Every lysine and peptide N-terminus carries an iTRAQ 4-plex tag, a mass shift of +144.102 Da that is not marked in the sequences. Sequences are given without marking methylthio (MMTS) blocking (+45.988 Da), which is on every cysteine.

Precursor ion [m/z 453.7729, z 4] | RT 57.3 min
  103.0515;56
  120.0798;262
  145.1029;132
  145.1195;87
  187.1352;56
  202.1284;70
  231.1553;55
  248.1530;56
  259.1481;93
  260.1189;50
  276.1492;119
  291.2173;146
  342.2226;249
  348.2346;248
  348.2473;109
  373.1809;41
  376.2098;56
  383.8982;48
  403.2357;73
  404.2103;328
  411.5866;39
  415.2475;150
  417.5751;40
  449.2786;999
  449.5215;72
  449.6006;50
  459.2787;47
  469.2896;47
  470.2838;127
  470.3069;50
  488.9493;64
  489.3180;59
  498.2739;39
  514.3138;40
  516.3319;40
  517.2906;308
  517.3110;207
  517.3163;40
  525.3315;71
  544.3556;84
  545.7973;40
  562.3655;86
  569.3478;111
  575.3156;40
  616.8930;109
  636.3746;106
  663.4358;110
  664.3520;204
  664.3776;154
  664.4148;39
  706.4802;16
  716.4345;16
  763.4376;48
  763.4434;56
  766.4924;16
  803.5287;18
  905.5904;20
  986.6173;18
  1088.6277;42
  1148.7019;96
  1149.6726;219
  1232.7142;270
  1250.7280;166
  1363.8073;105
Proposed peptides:
  GGMQIFVKTLTGK, almost certain
Modifications: only the fixed ones | Elemental formula: C74[13C]9H142N19[15N]3O20S | Precursor error: -4.4 ppm | Intensity explained: 41% | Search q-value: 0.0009
Peak labels:
mz,ion
291.2173,y1
348.2346,y2
449.2786,y3
562.3655,y4
202.1284,b1
259.1481,b2
1149.6726,b8
1250.7280,b9
1363.8073,b10
544.3556,y4-H2O
1232.7142,b9-H2O
231.1553,a2
449.5215,precursor-NH3++++
120.0798,imm F

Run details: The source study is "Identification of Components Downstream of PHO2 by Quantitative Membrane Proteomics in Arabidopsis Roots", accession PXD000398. The sample analysed here came from Arabidopsis thaliana. The study searched for proteins downstream of the ubiquitin-conjugating enzyme PHO2 in Arabidopsis roots. It used iTRAQ-labelled quantitative membrane proteomics, comparing wild type and the pho2 mutant under two phosphate growth conditions, with SCX-fractionated replicate sets. Recorded for this sample: material: root; fraction: SCX fraction 48. The proteins had been digested by trypsin. MS instrument: TripleTOF 5600.